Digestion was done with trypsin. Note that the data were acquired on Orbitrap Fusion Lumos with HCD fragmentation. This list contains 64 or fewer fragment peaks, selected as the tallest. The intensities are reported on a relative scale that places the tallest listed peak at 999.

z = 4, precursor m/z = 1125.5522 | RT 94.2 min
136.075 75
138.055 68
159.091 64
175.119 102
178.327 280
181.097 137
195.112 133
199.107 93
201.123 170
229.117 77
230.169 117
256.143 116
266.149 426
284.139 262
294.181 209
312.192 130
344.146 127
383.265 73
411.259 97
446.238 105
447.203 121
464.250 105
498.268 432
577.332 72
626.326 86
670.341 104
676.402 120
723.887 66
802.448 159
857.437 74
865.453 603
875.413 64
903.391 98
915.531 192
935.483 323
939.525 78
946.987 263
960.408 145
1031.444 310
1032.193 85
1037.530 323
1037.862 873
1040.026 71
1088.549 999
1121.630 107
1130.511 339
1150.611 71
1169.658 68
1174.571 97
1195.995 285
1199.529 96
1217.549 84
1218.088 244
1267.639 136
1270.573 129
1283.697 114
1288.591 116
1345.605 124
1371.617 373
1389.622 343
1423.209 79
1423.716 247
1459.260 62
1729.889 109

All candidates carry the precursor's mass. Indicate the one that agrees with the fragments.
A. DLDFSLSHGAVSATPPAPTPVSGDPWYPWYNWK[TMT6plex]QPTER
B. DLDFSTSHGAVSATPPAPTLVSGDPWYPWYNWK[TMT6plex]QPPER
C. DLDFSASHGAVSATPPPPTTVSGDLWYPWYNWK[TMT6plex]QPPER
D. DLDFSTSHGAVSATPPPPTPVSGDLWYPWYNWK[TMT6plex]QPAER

The answer is B, DLDFSTSHGAVSATPPAPTLVSGDPWYPWYNWK[TMT6plex]QPPER. Match counts for b and y ions: 3 for A, 25 for B, 12 for C and 11 for D.

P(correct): 99%
Fragment ions: 136.075 = immonium Y, 159.091 = immonium W, 175.119 = y1, 181.097 = int. TP-H2O, 195.112 = int. PP, 199.107 = int. TP, 201.123 = a2, 229.117 = b2, 230.169 = tag ion, 256.143 = int. PW-CO, 266.149 = int. PPA, 284.139 = int. PW, 294.181 = int. PTL-H2O, 312.192 = int. PTL, 344.146 = b3, 411.259 = int. PTLV, 447.203 = int. PWY, 464.250 = int. PPAPT, 498.268 = y4, 577.332 = int. PPAPTL, 626.326 = y5, 723.887 = y9 2+, 865.453 = y11 2+, 903.391 = b8, 946.987 = y12 2+, 960.408 = b9, 1031.444 = b10, 1037.530 = y24 3+, 1037.862 = y24 3+ 13C, 1040.026 = y13 2+, 1088.549 = y14 2+, 1130.511 = b11, 1169.658 = y7, 1174.571 = y16 2+, 1199.529 = b12-H2O, 1217.549 = b12, 1218.088 = y17 2+, 1267.639 = y18 2+, 1270.573 = b13-H2O, 1283.697 = y8, 1288.591 = b13, 1371.617 = b14-H2O, 1389.622 = b14, 1423.209 = y21 2+, 1423.716 = y21 2+ 13C, 1729.889 = y11